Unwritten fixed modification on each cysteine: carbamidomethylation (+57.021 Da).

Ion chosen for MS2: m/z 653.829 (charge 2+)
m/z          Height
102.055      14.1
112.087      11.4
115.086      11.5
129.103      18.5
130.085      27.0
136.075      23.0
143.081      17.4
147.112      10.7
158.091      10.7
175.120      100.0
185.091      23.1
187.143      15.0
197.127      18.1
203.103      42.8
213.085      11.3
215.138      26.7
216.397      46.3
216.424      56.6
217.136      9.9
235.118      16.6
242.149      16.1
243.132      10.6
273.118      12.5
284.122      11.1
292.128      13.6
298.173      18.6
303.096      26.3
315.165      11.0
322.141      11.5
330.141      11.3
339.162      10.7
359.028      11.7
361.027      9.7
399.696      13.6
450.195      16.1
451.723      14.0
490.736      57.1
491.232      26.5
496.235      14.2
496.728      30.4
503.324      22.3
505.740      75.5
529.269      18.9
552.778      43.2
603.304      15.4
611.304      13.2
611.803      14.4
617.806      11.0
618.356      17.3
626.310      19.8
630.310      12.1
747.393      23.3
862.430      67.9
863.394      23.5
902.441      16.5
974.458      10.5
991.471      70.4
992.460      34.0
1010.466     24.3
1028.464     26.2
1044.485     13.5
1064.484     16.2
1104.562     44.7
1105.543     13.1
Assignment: TTIEDEDTKVR - 99%
Chemical formula: C53H91N15O23
Explained intensity: 37%
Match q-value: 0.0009
Source protein: Calcium/calmodulin-dependent protein kinase type II subunit alpha (CAMK2A, Q9UQM7)
Protein positions: 336-346
Protein's organism: Homo sapiens
Precursor neutral mass: 1305.643 Da
Order taken from the database: T8-V10
Fragment annotation: 175.120 = y1 | 503.324 = y4 | 618.356 = y5 | 747.393 = y6 | 862.430 = y7 | 991.471 = y8 | 496.235 = y8++ | 1104.562 = y9 | 552.778 = y9++ | 603.304 = y10++ | 203.103 = b2 | 158.091 = y1-NH3 | 974.458 = y8-NH3 | 185.091 = b2-H2O | 298.173 = b3-H2O | 102.055 = Imm-E | 112.087 = Imm-R-NH3

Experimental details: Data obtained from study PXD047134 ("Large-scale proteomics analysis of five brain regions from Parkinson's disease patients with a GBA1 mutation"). The sample comes from Homo sapiens. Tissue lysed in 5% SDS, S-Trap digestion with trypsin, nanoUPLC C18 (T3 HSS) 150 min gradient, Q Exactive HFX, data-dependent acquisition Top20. Experimental condition: material: brain tissue; clinical group: idiopathic Parkinson's disease. The protease used was trypsin. Frag. method: HCD.